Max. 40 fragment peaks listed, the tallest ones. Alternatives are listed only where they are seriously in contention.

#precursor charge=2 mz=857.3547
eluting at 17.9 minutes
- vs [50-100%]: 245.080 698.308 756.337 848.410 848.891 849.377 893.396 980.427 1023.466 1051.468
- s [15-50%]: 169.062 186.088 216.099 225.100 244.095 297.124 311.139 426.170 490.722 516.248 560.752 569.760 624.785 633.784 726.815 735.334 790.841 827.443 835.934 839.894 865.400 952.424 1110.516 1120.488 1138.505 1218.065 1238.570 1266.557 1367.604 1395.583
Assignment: [Gln->pyro-Glu]-QAQDSSRHSASQEGQD
ID confidence: 99%
Calculated monoisotopic mass: 1712.6986 Da
Backbone bonds with an ion: 11 of 15
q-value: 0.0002
From protein: Filaggrin (FLG, P20930)
Precursor neutral mass: 1712.695 Da
Identified fragments: internal GQ = 186.088 | internal SQ = 216.099 | internal HS = 225.100 | y2-18 = 244.095 | y2-17 = 245.080 | b3 = 311.139 | b4 = 426.170 | b9(2+) = 490.722 | b11-18(2+) = 560.752 | b11(2+) = 569.760 | b12-18(2+) = 624.785 | b12(2+) = 633.784 | b13(2+) = 698.308 | b14(2+) = 726.815 | b7 = 756.337 | b15(2+) = 790.841 | a8 = 865.400 | b8 = 893.396 | b9 = 980.427 | a10 = 1023.466 | b10 = 1051.468 | b11-18 = 1120.488 | b11 = 1138.505 | a12 = 1238.570 | b12 = 1266.557 | a13 = 1367.604 | b13 = 1395.583

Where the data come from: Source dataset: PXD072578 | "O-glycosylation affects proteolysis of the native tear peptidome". The sample under study is from Homo sapiens. Conditions of this sample: material: tear fluid; extract: endogenous peptides (10 kDa filtrate). The workflow contained no protease digestion step. Spectra from Orbitrap Eclipse, fragmentation method HCD.